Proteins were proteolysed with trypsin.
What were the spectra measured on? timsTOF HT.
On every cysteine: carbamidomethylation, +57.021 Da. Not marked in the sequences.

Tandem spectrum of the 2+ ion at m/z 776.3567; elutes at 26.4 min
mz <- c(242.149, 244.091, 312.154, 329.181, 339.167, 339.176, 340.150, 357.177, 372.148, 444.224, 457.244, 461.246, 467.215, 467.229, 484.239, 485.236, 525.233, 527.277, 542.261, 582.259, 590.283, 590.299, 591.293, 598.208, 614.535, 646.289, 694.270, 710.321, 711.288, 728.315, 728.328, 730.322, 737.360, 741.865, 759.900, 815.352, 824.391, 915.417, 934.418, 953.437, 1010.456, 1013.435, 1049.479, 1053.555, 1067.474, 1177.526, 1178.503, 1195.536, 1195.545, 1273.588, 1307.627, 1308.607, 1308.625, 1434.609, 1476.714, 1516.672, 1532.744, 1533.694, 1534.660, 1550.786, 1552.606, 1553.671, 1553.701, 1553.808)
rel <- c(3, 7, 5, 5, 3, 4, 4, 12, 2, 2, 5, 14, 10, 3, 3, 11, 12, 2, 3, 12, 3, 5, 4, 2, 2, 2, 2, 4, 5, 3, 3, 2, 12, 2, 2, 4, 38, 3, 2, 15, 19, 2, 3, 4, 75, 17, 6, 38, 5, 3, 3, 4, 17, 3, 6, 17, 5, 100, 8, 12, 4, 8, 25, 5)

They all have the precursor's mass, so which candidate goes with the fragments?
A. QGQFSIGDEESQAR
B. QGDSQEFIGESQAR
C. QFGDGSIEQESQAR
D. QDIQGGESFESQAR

The answer is D.

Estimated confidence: very high
Matched peaks:
ion	m/z
y(4)	461.246
y(5)	590.283
y(6)	737.360
y(7)	824.391
y(8)	953.437
y(9)	1010.456
y(10)	1067.474
y(11)	1195.536
y(12)	1308.625
b(2)	244.091
b(3)	357.177
b(4)	485.236
b(5)	542.261
b(7)	728.315
b(8)	815.352
b(11)	1178.503
y(4)-NH3	444.224
y(10)-H2O	1049.479
y(11)-H2O	1177.526
y(12)-NH3^2+	646.289
b(3)-H2O	339.167
b(3)-NH3	340.150
b(4)-H2O	467.229
b(5)-NH3	525.233
b(6)-NH3	582.259
b(7)-H2O	710.321
b(7)-NH3	711.288
a(3)	329.181
a(4)	457.244
int(IQ)	242.149